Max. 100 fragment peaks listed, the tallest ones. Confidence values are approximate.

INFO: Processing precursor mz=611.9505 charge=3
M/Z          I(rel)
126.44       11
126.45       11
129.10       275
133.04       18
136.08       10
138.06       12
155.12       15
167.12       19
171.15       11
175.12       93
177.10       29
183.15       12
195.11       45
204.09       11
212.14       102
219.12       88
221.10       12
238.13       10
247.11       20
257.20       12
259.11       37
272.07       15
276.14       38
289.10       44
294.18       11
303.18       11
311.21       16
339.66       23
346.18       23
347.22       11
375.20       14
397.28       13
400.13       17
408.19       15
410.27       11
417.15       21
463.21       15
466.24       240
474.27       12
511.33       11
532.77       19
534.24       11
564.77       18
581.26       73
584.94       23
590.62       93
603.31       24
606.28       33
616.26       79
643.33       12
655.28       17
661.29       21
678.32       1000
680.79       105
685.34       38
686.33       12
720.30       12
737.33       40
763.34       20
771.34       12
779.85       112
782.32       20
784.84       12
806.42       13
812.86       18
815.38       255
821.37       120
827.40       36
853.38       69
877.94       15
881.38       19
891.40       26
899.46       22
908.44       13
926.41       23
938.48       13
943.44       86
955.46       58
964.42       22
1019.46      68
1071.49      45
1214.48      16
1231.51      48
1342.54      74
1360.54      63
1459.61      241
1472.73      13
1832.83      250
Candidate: KM[+15.9949]VVEC[+57.0215]QQHPDYQR [0.99]
Elemental formula: C76H120N24O25S2 | Theoretical neutral mass: 1832.8298 Da | Cleavages seen: 13 of 13 | From protein: DNA ligase (SMACR_00082, A0A8S8ZKB7) | Protein positions: 321-334 | Protein's organism: Sordaria macrospora | Observed mass: 1832.830 Da | Residues the ladder does not order: none
Fragment annotation:
ion	m/z
y1	175.12
y2	303.18
y3	466.24
y4	581.26
y5	678.32
y5^2+	339.66
y6	815.38
y6^2+	408.19
y7	943.44
y8	1071.49
y9	1231.51
y9^2+	616.26
y10	1360.54
y10^2+	680.79
y11	1459.61
y12^2+	779.85
y13^2+	853.38
b2	276.14
b3	375.20
b4	474.27
b5	603.31
b6	763.34
b7	891.40
b8	1019.46
y5-NH3	661.29
y7-NH3	926.41
y10-H2O	1342.54
y12-NH3^2+	771.34
b2-CH4SO	212.14
b2-NH3	259.11
b3-CH4SO	311.21
b4-CH4SO	410.27
b8-CH4SO	955.46
b13-H2O^2+	821.37
a3	347.22
precursor-CH4SO^3+	590.62
precursor-NH3^3+	606.28
int. M[+15.9949]V-CO	219.12
int. M[+15.9949]V	247.11
int. C[+57.0215]Q	289.10
int. M[+15.9949]VV	346.18
int. C[+57.0215]QQ	417.15
C(cam) immonium	133.04
Y immonium	136.08

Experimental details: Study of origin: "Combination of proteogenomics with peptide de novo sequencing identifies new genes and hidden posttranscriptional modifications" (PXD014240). Species: Sordaria macrospora. Recorded for this sample: strain: R19027 (wild type); genotype: wild type; genome: PRJNA391581; material: mycelium; time: 7 days; medium: BMM liquid medium; method: trypsin digestion, pH 8. The protease here was trypsin.